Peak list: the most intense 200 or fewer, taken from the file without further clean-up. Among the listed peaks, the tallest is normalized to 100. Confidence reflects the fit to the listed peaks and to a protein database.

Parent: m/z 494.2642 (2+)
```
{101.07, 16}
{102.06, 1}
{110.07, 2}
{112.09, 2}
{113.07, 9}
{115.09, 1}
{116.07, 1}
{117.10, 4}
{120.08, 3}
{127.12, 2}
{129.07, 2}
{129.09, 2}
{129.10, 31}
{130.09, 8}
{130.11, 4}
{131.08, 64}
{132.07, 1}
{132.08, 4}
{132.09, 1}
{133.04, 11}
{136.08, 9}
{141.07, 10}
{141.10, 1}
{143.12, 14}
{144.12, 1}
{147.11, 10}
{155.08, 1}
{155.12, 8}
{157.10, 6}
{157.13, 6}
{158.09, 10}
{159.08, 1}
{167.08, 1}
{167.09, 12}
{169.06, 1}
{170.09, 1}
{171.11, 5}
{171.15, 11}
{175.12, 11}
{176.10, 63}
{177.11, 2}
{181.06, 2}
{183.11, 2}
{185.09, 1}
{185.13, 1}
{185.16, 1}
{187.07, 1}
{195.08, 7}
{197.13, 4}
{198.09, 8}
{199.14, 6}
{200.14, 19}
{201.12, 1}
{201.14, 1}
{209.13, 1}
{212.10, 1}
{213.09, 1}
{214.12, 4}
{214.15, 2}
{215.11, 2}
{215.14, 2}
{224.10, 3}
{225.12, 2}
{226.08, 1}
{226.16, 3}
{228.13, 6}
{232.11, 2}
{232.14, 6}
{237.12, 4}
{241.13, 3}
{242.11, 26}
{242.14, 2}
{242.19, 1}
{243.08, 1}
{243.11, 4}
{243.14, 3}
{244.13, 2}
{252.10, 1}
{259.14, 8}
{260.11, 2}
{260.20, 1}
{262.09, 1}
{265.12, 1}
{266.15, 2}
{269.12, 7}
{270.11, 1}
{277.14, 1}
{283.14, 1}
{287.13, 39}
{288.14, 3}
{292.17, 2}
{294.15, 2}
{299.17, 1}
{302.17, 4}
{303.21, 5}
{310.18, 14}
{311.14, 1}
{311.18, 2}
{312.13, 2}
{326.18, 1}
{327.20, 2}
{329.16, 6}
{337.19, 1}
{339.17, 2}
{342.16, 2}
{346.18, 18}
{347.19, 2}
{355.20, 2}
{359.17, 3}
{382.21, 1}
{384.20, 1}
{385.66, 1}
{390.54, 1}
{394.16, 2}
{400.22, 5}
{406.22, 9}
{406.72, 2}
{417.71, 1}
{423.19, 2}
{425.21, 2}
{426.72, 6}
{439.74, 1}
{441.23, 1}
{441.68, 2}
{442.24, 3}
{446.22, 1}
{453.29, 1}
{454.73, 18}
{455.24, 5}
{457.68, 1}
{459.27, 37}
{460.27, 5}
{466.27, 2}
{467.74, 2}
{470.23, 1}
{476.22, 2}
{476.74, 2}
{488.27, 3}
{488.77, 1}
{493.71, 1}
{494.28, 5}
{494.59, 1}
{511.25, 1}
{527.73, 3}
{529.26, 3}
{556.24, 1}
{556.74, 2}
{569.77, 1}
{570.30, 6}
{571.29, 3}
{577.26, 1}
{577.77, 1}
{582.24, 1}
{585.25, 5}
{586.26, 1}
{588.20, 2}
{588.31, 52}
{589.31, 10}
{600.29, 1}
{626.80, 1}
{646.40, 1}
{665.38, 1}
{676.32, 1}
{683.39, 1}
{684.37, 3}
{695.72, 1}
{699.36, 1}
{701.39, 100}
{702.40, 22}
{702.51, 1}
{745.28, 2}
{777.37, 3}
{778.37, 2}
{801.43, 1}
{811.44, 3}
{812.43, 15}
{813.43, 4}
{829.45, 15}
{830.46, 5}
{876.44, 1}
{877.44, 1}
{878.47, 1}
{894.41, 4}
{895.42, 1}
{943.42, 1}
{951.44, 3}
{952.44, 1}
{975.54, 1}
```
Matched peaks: 101.07 (imm. Q); 102.06 (imm. E); 112.09 (imm. R-NH3); 131.08 (a1); 132.09 (a1 M+1); 158.09 (y1-NH3); 159.08 (b1); 175.12 (y1); 200.14 (IN-CO internal); 201.14 (IN-CO internal M+1); 215.11 (y2-NH3); 215.14 (LE-CO internal); 225.12 (LE-H2O internal); 228.13 (IN internal); 232.14 (y2); 243.14 (LE internal); 259.14 (a2); 269.12 (b2-H2O); 270.11 (b2-NH3); 287.13 (b2); 288.14 (b2 M+1); 329.16 (y3-NH3); 346.18 (y3); 347.19 (y3 M+1); 382.21 (b3-H2O); 400.22 (b3); 406.22 (y7-H2O++); 406.72 (y7-H2O++ M+1); 442.24 (y4-NH3); 459.27 (y4); 460.27 (y4 M+1); 511.25 (b4-H2O); 529.26 (b4); 570.30 (y5-H2O); 588.31 (y5); 589.31 (y5 M+1); 684.37 (y6-NH3); 701.39 (y6); 702.40 (y6 M+1); 811.44 (y7-H2O); 812.43 (y7-NH3); 813.43 (y7-NH3 M+1); 829.45 (y7); 830.46 (y7 M+1)
Ranked matches:
1. (+57.02)-TQLEINGR - 90%
Modified residues: carbamidomethylation on the N-terminus
Elemental formula: C40H70N14O15
Theoretical neutral mass: 986.5145 Da
Backbone bonds with an ion: 7 of 7

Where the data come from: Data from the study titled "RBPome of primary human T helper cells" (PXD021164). In terms of species, the sample is from Homo sapiens. The digestion used trypsin. Which instrument and fragmentation? Q Exactive HF and HCD.